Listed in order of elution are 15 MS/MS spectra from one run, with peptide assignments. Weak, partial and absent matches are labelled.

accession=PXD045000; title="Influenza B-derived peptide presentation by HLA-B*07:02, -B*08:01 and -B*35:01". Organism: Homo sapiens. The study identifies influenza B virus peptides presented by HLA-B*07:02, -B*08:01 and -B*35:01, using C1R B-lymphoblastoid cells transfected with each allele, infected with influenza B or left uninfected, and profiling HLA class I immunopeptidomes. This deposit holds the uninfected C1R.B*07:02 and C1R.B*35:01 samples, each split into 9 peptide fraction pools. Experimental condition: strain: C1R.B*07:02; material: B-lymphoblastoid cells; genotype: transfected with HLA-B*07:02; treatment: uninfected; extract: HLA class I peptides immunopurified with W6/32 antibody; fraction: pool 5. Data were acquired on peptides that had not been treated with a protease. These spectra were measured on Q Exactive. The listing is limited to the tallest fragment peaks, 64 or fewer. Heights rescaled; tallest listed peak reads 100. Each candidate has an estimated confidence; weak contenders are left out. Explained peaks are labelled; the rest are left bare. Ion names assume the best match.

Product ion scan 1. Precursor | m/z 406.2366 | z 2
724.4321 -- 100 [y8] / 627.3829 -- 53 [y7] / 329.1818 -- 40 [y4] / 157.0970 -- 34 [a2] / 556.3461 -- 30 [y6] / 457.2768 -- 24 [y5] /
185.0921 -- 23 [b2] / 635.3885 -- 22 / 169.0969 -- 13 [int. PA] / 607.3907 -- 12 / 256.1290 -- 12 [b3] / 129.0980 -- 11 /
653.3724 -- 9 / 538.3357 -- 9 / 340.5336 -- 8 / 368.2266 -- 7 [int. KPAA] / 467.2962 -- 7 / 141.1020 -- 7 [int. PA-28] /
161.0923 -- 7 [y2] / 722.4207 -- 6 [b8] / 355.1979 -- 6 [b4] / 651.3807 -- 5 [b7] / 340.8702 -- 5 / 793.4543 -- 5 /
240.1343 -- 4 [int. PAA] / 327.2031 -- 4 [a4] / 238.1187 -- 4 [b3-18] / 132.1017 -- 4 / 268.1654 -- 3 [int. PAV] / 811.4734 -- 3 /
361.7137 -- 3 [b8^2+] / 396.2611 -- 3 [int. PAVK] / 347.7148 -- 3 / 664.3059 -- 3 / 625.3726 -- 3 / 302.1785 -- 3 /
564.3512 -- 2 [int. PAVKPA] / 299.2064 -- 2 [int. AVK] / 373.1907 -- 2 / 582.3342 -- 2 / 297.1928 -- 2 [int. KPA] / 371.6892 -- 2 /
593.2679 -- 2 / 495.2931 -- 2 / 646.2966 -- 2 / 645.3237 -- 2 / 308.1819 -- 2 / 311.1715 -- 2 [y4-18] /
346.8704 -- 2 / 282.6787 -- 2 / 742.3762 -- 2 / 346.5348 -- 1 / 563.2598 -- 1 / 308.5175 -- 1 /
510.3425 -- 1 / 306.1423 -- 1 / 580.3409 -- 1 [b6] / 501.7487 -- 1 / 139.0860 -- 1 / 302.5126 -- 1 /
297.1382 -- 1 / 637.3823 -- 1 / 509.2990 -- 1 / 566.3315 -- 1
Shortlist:
1. SPAVKPAAA | 0.99
Mods: none
Share of listed intensity explained: 74%
Organism: Homo sapiens
Residues whose order the peaks leave open: none

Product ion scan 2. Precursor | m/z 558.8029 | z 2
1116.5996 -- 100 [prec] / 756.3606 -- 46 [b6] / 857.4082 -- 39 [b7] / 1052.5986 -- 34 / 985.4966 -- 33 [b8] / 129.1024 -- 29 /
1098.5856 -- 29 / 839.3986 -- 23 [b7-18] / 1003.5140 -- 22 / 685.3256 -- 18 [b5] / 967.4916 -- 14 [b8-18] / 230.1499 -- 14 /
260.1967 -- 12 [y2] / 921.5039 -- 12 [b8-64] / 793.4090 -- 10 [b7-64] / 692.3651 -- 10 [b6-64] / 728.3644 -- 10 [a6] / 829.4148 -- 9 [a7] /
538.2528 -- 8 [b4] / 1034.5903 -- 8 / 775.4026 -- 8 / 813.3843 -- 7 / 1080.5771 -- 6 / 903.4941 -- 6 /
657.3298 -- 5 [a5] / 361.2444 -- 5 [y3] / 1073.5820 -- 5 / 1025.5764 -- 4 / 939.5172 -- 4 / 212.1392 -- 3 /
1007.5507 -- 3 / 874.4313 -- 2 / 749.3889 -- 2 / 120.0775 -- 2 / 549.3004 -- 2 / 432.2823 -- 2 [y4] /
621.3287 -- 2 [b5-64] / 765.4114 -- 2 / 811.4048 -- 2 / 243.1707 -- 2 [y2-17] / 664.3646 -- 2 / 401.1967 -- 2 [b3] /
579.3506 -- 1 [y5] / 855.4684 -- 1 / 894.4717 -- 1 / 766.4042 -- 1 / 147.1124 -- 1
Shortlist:
1. M[+15.9949]PRHFATKL | 0.99
Mods: oxidation on M1
Share of listed intensity explained: 64%
Organism: Homo sapiens
Residues whose order the peaks leave open: M1-R3

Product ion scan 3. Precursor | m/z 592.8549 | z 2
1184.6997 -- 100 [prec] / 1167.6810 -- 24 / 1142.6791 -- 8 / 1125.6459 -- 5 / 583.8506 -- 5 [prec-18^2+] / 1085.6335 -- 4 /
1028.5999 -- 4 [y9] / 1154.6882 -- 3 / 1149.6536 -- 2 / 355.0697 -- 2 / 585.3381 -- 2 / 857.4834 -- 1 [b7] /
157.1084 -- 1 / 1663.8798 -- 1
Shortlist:
1. RPFSGRRLPV | 0.60

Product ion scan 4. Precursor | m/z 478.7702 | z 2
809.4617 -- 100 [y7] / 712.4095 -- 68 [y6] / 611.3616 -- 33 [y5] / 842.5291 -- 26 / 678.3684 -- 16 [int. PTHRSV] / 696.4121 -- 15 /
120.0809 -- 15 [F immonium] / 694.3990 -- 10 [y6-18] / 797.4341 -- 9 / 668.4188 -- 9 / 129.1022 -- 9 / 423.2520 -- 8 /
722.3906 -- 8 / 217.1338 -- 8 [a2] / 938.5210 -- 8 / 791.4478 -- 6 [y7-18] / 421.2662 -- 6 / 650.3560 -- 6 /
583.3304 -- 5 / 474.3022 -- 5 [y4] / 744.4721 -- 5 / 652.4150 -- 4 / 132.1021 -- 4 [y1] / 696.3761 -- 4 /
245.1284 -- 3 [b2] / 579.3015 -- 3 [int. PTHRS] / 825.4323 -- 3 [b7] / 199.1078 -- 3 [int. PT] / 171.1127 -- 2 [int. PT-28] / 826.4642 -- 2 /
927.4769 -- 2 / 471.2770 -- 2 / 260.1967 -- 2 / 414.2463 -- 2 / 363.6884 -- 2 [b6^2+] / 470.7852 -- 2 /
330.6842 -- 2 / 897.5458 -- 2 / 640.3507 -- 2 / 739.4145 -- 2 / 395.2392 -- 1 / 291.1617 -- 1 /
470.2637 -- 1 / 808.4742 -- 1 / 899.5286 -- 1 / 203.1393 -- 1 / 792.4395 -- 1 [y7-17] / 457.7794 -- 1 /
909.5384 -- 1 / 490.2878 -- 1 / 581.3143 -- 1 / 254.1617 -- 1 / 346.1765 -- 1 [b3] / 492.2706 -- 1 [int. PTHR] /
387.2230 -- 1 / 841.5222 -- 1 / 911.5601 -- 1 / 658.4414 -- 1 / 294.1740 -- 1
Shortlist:
1. FPTHRSVL | 0.99
Mods: none
Share of listed intensity explained: 64%
Organism: Homo sapiens
Residues whose order the peaks leave open: R5-S6

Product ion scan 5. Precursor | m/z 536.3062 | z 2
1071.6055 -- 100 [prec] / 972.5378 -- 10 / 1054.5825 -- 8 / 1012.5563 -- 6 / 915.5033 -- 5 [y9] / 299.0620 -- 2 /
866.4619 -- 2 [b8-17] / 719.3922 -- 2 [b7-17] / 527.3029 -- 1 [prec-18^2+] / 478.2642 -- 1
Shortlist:
1. RPARPSAFAV | 0.60

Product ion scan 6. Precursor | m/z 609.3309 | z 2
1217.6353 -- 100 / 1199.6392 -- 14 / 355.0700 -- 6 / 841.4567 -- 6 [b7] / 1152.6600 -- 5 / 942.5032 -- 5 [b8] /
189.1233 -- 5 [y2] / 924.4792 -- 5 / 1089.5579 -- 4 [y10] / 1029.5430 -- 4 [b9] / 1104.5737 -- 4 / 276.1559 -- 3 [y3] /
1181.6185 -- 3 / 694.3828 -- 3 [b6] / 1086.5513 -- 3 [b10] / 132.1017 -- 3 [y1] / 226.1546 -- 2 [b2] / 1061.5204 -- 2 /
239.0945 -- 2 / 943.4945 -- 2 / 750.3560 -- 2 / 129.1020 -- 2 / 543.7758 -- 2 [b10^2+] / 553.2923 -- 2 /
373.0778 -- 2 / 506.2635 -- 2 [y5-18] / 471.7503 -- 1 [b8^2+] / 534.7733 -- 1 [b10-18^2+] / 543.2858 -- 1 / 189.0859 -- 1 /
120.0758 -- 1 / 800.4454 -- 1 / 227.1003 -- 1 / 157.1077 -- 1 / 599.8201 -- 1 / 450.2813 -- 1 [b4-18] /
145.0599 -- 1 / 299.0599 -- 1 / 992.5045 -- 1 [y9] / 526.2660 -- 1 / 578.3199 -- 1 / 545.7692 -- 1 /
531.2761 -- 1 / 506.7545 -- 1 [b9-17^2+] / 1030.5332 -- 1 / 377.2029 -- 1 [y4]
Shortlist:
1. KPKNPEFTSGL | 0.99
Mods: none
Share of listed intensity explained: 23%
Organism: Homo sapiens
Residues whose order the peaks leave open: K3-E6

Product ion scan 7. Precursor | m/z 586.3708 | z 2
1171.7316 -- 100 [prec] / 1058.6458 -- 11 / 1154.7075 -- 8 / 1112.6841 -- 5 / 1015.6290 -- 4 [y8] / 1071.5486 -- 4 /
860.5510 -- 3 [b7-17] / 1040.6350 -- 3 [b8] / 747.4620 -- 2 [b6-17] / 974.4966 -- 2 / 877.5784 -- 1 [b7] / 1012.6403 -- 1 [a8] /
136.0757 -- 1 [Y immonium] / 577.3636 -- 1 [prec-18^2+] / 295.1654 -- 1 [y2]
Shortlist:
1. RPIRQILYL | 0.90
Mods: none
Share of listed intensity explained: 80%
Organism: Homo sapiens
Residues whose order the peaks leave open: P2-L7

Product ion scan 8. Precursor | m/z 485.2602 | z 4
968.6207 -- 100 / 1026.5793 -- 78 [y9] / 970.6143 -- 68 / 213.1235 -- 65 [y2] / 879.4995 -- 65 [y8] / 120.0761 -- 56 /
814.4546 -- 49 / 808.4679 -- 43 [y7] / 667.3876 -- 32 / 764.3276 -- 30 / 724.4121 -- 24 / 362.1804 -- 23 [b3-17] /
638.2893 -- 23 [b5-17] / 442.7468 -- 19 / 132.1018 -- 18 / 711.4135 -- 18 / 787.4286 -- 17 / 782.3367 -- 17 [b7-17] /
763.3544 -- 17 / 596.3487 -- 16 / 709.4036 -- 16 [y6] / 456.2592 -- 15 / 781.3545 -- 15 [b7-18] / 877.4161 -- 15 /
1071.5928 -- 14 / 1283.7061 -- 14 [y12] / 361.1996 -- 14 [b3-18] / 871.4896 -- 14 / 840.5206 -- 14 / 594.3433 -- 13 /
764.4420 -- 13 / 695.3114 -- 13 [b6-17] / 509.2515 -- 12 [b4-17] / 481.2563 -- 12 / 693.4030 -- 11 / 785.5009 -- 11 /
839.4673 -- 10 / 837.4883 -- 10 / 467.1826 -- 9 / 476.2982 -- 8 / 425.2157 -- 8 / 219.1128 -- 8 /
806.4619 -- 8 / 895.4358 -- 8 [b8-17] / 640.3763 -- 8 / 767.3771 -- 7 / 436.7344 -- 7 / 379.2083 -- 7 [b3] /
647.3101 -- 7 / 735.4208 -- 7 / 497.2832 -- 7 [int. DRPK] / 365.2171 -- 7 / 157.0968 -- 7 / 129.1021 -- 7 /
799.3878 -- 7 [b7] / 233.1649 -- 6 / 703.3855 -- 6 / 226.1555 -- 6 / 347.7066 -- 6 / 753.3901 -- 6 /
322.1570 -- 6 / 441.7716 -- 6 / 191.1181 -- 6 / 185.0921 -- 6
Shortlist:
1. QLHFEGSLFAVDRPKPP | 0.99
Mods: none
Share of listed intensity explained: 36%
Organism: Homo sapiens
Residues whose order the peaks leave open: Q1-H3, F4-E5, G6-S7, D12-K15

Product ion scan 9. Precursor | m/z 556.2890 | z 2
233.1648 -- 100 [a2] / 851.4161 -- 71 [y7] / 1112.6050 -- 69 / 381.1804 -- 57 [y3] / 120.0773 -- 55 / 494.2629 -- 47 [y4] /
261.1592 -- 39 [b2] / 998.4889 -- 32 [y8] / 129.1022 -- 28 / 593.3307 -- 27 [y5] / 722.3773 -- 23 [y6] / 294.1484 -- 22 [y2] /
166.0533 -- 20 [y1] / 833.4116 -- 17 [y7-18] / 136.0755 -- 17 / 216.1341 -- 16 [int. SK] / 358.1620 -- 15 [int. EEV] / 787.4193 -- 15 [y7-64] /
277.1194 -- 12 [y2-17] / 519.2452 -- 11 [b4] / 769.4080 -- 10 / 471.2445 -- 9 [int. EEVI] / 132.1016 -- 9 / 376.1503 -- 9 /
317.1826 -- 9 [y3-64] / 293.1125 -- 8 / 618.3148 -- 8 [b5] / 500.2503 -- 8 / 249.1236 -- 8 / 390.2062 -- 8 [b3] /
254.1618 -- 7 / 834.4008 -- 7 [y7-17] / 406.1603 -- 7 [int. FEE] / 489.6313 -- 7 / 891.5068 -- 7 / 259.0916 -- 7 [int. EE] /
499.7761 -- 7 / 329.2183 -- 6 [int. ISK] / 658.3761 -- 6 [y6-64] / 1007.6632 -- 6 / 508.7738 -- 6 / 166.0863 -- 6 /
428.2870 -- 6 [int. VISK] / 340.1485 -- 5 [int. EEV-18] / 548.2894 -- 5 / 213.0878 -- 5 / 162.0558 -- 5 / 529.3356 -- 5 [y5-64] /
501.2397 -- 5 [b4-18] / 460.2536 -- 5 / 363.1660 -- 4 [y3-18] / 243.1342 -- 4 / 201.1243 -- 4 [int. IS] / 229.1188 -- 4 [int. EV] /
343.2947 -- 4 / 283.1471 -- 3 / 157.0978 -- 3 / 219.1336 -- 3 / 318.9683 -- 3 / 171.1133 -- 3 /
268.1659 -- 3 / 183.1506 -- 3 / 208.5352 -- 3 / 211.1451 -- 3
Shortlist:
1. LFEEVISKM[+15.9949] | 0.99
Mods: oxidation on M9
Share of listed intensity explained: 66%
Organism: Homo sapiens
Residues whose order the peaks leave open: none

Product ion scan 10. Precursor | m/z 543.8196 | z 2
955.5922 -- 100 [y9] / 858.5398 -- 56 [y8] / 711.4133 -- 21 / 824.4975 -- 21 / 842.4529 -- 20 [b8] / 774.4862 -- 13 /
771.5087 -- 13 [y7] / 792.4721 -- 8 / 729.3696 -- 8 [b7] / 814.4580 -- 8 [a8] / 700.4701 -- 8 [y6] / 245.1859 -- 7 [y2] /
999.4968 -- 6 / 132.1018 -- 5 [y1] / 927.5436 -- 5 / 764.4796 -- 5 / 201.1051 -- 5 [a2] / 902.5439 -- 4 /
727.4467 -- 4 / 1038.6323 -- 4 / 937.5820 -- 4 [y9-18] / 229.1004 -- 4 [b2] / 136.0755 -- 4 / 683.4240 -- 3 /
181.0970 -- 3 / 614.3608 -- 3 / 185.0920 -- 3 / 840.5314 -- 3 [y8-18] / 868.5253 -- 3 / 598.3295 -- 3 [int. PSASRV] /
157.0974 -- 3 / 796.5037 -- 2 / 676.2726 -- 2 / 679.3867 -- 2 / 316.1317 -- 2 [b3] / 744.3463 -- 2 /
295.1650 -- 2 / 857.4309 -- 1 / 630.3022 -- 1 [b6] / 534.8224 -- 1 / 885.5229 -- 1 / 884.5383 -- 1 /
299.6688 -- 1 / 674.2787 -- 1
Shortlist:
1. MPSASRVILL | 0.99
Mods: none
Share of listed intensity explained: 65%
Residues whose order the peaks leave open: S5-R6
Further peaks fit a co-eluting peptide: SPQPRLIYL, charge 2, m/z 543.82; its peaks: b2 185.09, y2 295.17, b6 679.39, y6 774.49, b7 792.47, y7 902.54

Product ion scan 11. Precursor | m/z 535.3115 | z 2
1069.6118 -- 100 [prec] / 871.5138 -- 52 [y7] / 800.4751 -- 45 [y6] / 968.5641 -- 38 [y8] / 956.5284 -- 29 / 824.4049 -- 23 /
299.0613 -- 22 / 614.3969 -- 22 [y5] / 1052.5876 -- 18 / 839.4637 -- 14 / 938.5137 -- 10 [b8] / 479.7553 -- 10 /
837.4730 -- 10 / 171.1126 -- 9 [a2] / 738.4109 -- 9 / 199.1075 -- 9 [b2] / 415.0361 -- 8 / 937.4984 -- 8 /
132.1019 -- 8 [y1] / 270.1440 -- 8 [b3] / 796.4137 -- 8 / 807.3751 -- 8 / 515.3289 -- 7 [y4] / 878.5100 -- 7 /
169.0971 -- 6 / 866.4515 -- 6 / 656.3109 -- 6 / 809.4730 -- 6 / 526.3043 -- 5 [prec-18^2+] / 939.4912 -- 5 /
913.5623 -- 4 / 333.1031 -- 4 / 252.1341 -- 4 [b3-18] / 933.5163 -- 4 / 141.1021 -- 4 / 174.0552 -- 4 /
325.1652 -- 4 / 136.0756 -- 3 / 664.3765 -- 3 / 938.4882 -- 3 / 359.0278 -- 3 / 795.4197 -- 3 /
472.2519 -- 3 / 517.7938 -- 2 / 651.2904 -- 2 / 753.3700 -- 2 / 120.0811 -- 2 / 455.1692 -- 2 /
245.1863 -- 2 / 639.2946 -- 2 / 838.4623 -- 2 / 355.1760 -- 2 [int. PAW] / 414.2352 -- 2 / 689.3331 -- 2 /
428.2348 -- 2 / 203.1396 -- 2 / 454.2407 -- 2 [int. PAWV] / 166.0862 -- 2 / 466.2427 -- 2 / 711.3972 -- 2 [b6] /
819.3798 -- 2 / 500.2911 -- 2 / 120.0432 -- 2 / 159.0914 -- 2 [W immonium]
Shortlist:
1. TPAWVRQVL | 0.99
Mods: none
Share of listed intensity explained: 54%
Organism: Homo sapiens
Residues whose order the peaks leave open: Q7-V8

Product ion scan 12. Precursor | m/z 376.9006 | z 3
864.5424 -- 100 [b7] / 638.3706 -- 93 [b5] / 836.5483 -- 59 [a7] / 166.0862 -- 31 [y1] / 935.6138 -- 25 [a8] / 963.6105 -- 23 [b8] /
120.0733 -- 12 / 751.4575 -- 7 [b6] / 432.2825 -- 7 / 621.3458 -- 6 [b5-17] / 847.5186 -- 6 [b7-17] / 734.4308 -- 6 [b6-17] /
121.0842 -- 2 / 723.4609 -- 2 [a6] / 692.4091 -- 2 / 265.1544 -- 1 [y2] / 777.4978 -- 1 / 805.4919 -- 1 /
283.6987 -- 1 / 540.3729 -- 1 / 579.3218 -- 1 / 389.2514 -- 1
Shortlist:
1. RPRIDLIVF | 0.99
Mods: none
Share of listed intensity explained: 92%
Organism: Homo sapiens
Residues whose order the peaks leave open: R1-D5

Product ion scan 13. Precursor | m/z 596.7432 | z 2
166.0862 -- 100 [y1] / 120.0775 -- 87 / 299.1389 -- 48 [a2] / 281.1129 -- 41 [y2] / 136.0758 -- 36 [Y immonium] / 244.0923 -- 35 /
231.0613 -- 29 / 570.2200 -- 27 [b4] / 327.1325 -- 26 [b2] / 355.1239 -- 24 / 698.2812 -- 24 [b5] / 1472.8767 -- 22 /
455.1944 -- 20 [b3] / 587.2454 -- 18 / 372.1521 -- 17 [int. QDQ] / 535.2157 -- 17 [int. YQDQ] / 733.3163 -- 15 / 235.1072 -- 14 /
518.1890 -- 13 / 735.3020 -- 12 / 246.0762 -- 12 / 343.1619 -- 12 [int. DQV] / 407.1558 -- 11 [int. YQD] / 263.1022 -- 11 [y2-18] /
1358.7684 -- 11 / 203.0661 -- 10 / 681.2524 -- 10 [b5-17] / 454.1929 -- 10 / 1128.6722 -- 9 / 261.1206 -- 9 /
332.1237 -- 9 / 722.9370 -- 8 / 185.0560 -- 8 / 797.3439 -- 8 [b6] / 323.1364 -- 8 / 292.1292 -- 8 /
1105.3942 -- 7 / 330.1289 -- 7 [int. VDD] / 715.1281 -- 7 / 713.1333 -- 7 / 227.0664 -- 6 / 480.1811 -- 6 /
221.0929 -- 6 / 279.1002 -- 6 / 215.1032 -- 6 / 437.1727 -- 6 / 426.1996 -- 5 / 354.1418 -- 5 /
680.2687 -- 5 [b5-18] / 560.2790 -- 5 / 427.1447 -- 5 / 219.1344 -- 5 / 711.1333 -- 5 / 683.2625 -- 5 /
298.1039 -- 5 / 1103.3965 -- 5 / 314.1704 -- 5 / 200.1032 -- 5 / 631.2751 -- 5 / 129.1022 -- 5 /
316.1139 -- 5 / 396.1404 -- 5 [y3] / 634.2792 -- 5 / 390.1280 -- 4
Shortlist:
1. YYQDQVDDF | 0.99
Mods: none
Share of listed intensity explained: 46%
Organism: Homo sapiens
Residues whose order the peaks leave open: none

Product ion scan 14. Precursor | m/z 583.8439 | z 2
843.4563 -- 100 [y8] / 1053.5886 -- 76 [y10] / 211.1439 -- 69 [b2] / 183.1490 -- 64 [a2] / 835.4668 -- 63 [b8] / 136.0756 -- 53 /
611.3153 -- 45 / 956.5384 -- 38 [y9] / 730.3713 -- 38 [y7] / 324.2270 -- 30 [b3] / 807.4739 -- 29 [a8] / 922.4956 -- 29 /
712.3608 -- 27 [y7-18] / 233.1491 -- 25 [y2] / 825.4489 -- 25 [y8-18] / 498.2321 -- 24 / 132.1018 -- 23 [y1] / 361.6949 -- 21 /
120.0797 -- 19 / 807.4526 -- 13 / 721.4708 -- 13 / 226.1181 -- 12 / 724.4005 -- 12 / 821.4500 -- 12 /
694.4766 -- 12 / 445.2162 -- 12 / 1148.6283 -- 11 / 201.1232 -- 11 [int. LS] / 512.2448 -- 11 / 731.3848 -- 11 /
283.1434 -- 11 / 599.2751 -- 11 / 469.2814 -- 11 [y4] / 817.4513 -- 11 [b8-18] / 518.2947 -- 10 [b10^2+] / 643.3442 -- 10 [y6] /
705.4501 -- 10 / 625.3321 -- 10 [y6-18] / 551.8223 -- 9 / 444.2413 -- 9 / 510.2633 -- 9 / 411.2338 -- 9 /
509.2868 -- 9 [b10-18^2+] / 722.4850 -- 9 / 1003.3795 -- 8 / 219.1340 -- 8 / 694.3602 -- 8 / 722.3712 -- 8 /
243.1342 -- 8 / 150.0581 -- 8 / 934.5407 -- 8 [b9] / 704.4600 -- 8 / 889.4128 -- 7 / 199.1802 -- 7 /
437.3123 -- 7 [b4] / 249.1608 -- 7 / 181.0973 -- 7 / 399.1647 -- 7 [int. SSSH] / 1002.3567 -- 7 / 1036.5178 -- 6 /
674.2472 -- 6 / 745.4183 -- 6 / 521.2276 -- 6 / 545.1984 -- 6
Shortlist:
1. LPILSSSHVTL | 0.99
Mods: none
Share of listed intensity explained: 58%
Organism: Homo sapiens
Residues whose order the peaks leave open: none

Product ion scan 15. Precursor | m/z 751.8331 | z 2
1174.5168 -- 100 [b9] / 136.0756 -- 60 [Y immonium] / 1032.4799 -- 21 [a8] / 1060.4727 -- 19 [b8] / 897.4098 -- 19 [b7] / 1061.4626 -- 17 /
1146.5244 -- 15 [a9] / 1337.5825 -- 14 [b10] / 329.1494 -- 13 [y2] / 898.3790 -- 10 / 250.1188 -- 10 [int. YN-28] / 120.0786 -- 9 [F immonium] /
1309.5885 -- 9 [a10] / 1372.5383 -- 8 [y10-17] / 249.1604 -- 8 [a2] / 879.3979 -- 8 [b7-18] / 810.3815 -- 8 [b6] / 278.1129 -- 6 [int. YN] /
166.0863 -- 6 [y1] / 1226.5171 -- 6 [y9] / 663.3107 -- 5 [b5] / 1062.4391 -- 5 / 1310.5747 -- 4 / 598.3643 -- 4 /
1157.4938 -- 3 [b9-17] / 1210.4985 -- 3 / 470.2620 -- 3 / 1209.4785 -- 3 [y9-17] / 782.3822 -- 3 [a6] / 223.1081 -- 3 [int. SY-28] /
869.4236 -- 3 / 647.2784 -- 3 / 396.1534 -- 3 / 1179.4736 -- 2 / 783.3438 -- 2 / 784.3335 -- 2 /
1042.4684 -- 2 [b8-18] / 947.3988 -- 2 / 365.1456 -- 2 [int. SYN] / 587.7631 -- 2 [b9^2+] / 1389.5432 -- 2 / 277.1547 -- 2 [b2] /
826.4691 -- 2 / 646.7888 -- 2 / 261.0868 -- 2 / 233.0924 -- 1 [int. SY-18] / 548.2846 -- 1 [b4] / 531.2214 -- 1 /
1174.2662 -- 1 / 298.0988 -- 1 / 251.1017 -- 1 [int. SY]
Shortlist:
1. IYDRDFSYNYF | 0.99
Mods: none
Share of listed intensity explained: 83%
Organism: Homo sapiens
Residues whose order the peaks leave open: I1-Y2, D3-R4